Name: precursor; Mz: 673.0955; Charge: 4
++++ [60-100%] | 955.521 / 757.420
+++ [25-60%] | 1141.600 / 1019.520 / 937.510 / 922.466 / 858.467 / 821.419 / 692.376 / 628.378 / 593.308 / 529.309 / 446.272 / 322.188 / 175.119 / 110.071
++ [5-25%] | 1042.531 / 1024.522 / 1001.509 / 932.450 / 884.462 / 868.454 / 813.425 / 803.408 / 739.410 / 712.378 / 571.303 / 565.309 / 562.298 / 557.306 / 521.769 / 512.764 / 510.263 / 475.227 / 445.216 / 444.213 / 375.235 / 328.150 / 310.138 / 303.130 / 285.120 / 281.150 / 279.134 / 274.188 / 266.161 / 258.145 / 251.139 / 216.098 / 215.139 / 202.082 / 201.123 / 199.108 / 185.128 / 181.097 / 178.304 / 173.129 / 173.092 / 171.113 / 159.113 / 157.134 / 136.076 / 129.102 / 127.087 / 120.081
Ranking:
* LAHKDFTATGVITNSNPTEVM[+15.9949]ATVR (99%)
Formula: C115H189N33O39S | Theoretical neutral mass: 2688.3541 Da | Error: -0.5 ppm | Explained intensity: 83% | Protein's organism: Scylla paramamosain | Precursor neutral mass: 2688.353 Da
Matched peaks:
y1: 175.119
y2: 274.188
y3: 375.235
y4: 446.272
y5: 593.308
y6: 692.376
y7: 821.419
y8: 922.466
y9: 1019.520
y9^2+: 510.263
b2: 185.128
b3: 322.188
b5: 565.309
b6: 712.378
b7: 813.425
b8: 884.462
b10: 1042.531
b10^2+: 521.769
b11: 1141.600
b11^2+: 571.303
y5-CH4SO: 529.309
y6-CH4SO: 628.378
y7-CH4SO: 757.420
y7-H2O: 803.408
y8-CH4SO: 858.467
y9-CH4SO: 955.521
y9-H2O: 1001.509
b10-H2O: 1024.522
b10-H2O^2+: 512.764
b11-H2O^2+: 562.298
a2: 157.134
int(PT-CO): 171.113
int(TA): 173.092
int(TV-CO): 173.129
int(PT-H2O): 181.097
int(PT): 199.108
int(TV): 201.123
int(NS): 202.082
int(IT): 215.139
int(TN): 216.098
int(TGV): 258.145
int(HK): 266.161
int(TNS-H2O): 285.120
int(TNS): 303.130
int(PTE-H2O): 310.138
int(PTE): 328.150
imm(H): 110.071
imm(F): 120.081

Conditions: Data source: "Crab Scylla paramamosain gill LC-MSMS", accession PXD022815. The sample analysed here came from Scylla paramamosain. The proteins had been digested by trypsin. Fragmentation by HCD; spectra measured on Orbitrap Fusion Lumos.